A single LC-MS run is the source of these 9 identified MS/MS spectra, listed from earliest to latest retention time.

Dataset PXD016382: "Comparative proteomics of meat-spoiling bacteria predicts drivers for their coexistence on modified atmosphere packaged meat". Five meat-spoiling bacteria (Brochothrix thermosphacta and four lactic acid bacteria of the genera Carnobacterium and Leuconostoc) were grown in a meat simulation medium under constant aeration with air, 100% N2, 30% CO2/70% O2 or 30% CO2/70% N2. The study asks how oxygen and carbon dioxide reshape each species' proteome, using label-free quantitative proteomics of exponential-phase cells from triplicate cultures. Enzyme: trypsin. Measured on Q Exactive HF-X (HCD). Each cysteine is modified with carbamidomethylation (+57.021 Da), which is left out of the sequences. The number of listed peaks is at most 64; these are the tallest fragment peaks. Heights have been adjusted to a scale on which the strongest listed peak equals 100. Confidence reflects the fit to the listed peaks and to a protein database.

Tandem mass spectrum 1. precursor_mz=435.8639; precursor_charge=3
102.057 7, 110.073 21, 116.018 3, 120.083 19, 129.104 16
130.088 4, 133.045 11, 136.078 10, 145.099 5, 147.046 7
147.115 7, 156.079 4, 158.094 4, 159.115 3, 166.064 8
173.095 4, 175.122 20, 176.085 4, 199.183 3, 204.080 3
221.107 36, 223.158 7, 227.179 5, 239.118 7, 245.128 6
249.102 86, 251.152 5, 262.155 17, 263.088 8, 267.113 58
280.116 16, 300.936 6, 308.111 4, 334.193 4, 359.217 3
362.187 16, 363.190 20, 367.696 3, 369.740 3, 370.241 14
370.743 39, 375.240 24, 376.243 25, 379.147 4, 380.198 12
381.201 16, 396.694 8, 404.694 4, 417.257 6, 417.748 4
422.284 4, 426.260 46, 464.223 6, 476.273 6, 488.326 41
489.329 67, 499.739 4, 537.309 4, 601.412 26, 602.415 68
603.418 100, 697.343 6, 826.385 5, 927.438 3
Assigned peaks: 120.083 is imm(F) | 280.116 is a2 | 129.104 is y1-H2O | 133.045 is a1 | 147.115 is y1 | 102.057 is imm(E) | 464.223 is y7^2+ | 697.343 is y5 | 826.385 is y6 | 308.111 is b2 | 130.088 is y1-NH3 | 499.739 is y8^2+ | 404.694 is y6-H2O^2+ | 379.147 is b3 | 422.284 is y3 | 537.309 is y4 | 927.438 is y7
Proposed sequence: CFATECDFKK (prob. 0.90)
Calculated monoisotopic mass: 1304.5529 Da

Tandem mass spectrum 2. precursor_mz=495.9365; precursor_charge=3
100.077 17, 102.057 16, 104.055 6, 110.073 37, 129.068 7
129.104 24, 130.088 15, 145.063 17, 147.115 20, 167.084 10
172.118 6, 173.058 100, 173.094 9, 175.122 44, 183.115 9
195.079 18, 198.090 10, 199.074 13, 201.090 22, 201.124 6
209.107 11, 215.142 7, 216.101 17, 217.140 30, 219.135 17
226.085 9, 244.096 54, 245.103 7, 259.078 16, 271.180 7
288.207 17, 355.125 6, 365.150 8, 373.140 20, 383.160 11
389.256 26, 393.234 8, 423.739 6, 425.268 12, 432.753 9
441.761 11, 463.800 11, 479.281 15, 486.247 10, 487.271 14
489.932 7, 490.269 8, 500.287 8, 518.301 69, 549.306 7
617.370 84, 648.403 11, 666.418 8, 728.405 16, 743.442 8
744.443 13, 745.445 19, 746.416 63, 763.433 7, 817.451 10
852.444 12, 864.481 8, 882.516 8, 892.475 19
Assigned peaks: 110.073 is imm(H) | 129.104 is y1-H2O | 147.115 is y1 | 259.078 is b2-NH3 | 130.088 is y1-NH3 | 441.761 is y8^2+ | 648.403 is y6 | 432.753 is y8-H2O^2+ | 490.269 is y9-NH3^2+ | 393.234 is y7^2+ | 882.516 is y8 | 489.932 is precursor-H2O^3+ | 549.306 is y10^2+ | 104.055 is imm(M)
Proposed sequence: QM(ox)ITNPHTISSIK (prob. 0.90)
Calculated monoisotopic mass: 1484.7657 Da
Protein's organism: Brochothrix thermosphacta

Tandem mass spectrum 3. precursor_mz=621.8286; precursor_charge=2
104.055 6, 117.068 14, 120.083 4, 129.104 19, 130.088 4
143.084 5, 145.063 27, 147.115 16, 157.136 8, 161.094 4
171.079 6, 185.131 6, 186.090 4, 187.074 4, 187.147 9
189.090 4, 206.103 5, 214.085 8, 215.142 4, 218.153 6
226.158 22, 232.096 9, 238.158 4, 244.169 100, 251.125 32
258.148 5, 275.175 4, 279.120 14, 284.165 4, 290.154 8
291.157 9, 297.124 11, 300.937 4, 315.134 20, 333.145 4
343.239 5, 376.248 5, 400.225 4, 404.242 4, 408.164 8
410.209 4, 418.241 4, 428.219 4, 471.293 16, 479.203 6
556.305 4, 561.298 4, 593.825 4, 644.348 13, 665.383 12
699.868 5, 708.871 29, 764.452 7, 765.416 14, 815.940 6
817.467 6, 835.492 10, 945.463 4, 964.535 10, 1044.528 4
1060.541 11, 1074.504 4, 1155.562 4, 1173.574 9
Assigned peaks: 251.125 is a2 | 129.104 is y1-H2O | 147.115 is y1 | 279.120 is b2 | 665.383 is y6 | 964.535 is y9 | 835.492 is y8 | 408.164 is b3 | 764.452 is y7 | 104.055 is imm(M) | 479.203 is b4 | 258.148 is y2-NH3 | 120.083 is imm(F) | 130.088 is y1-NH3 | 275.175 is y2 | 556.305 is y10^2+
Proposed sequence: MFEAVGHPVQK (prob. 0.99)
Calculated monoisotopic mass: 1241.6227 Da
Protein's organism: Brochothrix thermosphacta

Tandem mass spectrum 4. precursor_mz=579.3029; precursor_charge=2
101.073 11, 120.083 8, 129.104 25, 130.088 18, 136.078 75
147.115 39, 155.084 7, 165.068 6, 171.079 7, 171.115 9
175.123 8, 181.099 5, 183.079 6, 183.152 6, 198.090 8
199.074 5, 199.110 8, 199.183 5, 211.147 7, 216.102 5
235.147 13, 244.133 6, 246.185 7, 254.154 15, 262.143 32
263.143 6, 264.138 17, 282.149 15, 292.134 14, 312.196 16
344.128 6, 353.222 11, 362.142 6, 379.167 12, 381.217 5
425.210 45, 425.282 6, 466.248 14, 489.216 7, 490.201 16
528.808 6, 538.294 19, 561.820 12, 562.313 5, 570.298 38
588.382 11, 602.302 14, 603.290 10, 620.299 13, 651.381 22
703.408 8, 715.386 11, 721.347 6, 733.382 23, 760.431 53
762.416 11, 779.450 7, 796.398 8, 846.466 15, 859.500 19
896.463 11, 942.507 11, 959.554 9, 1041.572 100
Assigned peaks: 136.078 is imm(Y) | 425.210 is y3 | 147.115 is y1 | 570.298 is precursor-H2O^2+ | 262.143 is y2 | 129.104 is y1-H2O | 651.381 is y5 | 538.294 is y4 | 130.088 is y1-NH3 | 264.138 is int YQ-CO | 490.201 is b4-NH3 | 602.302 is b5-H2O | 292.134 is int YQ | 379.167 is b3 | 762.416 is y6-NH3 | 101.073 is a1 | 715.386 is b6-H2O | 942.507 is y7 | 896.463 is b7 | 603.290 is b5-NH3 | 198.090 is b2-H2O | 489.216 is b4-H2O | 244.133 is y2-H2O | 362.142 is b3-NH3 | 199.074 is b2-NH3 | 381.217 is y6-H2O^2+ | 216.102 is b2
Proposed sequence: QSYQLIYDK (prob. 0.99)
Calculated monoisotopic mass: 1156.5764 Da
Looks chimeric with: TPLIISGEAEK, charge 2, m/z 579.33; its peaks: 199.110 is b2 | 312.196 is b3 | 425.282 is b4 | 620.299 is y6 | 733.382 is y7 | 846.466 is y8 | 959.554 is y9

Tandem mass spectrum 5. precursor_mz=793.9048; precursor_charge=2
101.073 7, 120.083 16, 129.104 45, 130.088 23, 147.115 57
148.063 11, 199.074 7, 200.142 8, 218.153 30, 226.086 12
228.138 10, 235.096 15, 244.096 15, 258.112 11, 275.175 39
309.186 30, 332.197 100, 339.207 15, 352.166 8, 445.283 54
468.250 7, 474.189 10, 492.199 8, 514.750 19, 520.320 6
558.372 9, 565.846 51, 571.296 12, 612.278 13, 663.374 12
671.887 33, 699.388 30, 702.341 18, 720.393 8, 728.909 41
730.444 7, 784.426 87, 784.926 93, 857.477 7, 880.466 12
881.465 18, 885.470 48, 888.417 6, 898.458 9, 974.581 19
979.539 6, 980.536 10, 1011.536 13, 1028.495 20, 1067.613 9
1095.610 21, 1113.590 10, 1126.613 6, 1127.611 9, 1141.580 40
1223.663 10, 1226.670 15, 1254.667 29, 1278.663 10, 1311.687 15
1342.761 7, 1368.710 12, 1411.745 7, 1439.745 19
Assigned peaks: 885.470 is b7 | 699.388 is b6 | 1095.610 is b9 | 1439.745 is b12 | 702.341 is y6 | 235.096 is y2 | 148.063 is y1 | 474.189 is y4-H2O | 1223.663 is b10 | 1067.613 is a9 | 492.199 is y4 | 857.477 is a7 | 1411.745 is a12 | 101.073 is imm(Q) | 888.417 is y7
Proposed sequence: RVNVTEWPIQESE (prob. 0.90)
Calculated monoisotopic mass: 1585.7736 Da

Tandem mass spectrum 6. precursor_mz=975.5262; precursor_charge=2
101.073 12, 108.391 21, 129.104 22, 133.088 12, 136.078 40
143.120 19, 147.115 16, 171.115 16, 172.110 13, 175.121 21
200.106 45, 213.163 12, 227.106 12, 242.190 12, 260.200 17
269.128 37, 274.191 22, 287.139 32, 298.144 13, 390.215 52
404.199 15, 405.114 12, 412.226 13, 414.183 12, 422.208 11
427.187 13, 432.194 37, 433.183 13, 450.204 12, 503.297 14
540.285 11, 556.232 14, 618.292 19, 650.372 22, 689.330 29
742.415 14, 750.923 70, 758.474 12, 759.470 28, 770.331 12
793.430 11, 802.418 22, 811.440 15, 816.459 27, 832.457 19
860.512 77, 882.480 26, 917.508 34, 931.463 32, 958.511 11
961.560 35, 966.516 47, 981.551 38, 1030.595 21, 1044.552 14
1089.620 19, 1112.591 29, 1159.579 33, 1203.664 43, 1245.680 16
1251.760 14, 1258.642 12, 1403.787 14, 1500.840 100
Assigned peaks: 1500.840 is y14 | 860.512 is y8 | 750.923 is y14^2+ | 390.215 is y4 | 966.516 is precursor-H2O^2+ | 200.106 is b2 | 1203.664 is y11 | 136.078 is imm(Y) | 432.194 is b4-H2O | 269.128 is b3-H2O | 961.560 is y9 | 287.139 is b3 | 650.372 is y6 | 175.121 is y1 | 1089.620 is y10 | 832.457 is y15^2+ | 1403.787 is y13 | 742.415 is y14-NH3^2+ | 503.297 is y5 | 412.226 is int PSLN | 172.110 is a2 | 433.183 is b4-NH3 | 450.204 is b4 | 101.073 is a1 | 540.285 is int PSLNQ | 422.208 is a4
Proposed sequence: QASYPSLNQTPIFISAGR (prob. 0.99)
Calculated monoisotopic mass: 1949.0007 Da
Protein's organism: Brochothrix thermosphacta

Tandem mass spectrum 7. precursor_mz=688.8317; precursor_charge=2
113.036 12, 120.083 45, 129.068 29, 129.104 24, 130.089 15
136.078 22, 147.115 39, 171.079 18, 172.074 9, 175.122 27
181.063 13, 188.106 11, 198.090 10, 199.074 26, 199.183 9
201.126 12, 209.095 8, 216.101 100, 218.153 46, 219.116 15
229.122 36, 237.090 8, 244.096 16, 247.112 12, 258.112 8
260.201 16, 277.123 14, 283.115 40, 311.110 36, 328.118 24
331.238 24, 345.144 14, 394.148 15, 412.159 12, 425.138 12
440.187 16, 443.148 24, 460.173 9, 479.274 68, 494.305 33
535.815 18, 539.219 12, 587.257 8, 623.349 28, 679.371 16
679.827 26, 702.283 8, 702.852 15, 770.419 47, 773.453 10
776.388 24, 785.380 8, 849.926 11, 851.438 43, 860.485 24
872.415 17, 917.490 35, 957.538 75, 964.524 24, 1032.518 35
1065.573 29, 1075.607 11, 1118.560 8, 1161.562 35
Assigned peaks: 216.101 is b2 | 770.419 is y6 | 218.153 is y2 | 120.083 is imm(F) | 147.115 is y1 | 917.490 is y7 | 1161.562 is y9 | 1032.518 is y8 | 494.305 is y4 | 623.349 is y5 | 679.827 is precursor-H2O^2+ | 199.074 is b2-NH3 | 328.118 is b3-NH3 | 331.238 is y3 | 129.104 is y1-H2O | 443.148 is b4-NH3 | 136.078 is imm(Y) | 244.096 is int NE | 440.187 is int FEY | 130.089 is y1-NH3 | 277.123 is int FE | 345.144 is b3 | 539.219 is int EDFF | 201.126 is y2-NH3 | 188.106 is a2 | 198.090 is b2-H2O | 460.173 is b4 | 587.257 is int FFEY
Proposed sequence: TNEDFFEYIAK (prob. 0.99)
Calculated monoisotopic mass: 1375.6296 Da
Protein's organism: Brochothrix thermosphacta
Looks chimeric with: M(ox)YTIGDYLLDR, charge 2, m/z 688.34; its peaks: 175.122 is y1 | 311.110 is b2 | 412.159 is b3 | 851.438 is y7 | 964.524 is y8 | 1065.573 is y9

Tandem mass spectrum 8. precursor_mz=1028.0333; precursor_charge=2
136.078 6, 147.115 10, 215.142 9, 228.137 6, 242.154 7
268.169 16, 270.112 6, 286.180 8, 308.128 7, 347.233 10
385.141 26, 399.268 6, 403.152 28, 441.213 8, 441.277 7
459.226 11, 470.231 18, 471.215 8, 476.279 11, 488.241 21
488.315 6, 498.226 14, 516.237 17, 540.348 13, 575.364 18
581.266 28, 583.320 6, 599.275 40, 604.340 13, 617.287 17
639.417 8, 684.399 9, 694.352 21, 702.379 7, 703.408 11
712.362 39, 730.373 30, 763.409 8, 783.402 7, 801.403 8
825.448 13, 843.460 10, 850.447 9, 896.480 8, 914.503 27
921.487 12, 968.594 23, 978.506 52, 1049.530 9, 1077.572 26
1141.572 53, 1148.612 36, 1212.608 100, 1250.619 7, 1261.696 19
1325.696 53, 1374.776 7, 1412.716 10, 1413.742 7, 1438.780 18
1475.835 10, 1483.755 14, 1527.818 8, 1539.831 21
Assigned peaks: 1212.608 is y11 | 1141.572 is y10 | 1325.696 is y12 | 978.506 is y9 | 599.275 is b6-H2O | 712.362 is b7-H2O | 1148.612 is y11-CH4SO | 730.373 is b7 | 403.152 is b4 | 914.503 is b9 | 385.141 is b4-H2O | 1077.572 is y10-CH4SO | 1539.831 is y14 | 488.241 is a5 | 1261.696 is y12-CH4SO | 1438.780 is y13 | 516.237 is b5 | 617.287 is b6 | 498.226 is b5-H2O | 604.340 is y5 | 825.448 is b8-H2O | 921.487 is y8 | 476.279 is y4 | 703.408 is y6 | 147.115 is y1 | 347.233 is y3 | 1475.835 is y14-CH4SO | 843.460 is b8 | 850.447 is y7 | 215.142 is int IT | 896.480 is b9-H2O | 1374.776 is y13-CH4SO | 702.379 is a7 | 136.078 is imm(Y) | 228.137 is int VQ | 399.268 is int TLIA | 270.112 is b3-H2O
Proposed sequence: EGTDITLIAYGAM(ox)VQESLK (prob. 0.99)
Calculated monoisotopic mass: 2054.0242 Da
Protein's organism: Brochothrix thermosphacta

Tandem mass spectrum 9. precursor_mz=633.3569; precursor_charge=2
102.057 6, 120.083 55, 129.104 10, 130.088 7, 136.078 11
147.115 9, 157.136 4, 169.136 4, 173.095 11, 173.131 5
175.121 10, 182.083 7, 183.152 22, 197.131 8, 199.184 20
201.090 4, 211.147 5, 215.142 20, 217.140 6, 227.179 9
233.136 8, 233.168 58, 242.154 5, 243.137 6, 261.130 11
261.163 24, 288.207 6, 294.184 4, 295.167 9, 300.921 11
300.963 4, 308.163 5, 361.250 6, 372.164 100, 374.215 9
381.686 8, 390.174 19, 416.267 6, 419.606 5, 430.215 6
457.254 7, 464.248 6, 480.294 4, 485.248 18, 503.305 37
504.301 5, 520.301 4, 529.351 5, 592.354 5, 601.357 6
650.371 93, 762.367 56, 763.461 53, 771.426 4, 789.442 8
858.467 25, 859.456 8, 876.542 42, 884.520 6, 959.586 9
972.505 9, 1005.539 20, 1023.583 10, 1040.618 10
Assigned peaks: 372.164 is b3-H2O | 650.371 is y5 | 233.168 is int LF-CO | 120.083 is imm(F) | 763.461 is y6 | 876.542 is y7 | 503.305 is y4 | 261.163 is int LF | 215.142 is a2 | 199.184 is int LL-CO | 390.174 is b3 | 485.248 is b4-H2O | 261.130 is int LM(ox) | 175.121 is y1 | 1023.583 is y8 | 227.179 is int LL | 959.586 is y8-CH4SO | 374.215 is int LM(ox)L | 233.136 is int LM(ox)-CO | 416.267 is y3 | 288.207 is y2 | 601.357 is precursor-CH4SO^2+ | 243.137 is b2 | 102.057 is a1 | 242.154 is int QL
Proposed sequence: ELM(ox)LLFSQLR (prob. 0.99)
Calculated monoisotopic mass: 1264.6849 Da
Protein's organism: Brochothrix thermosphacta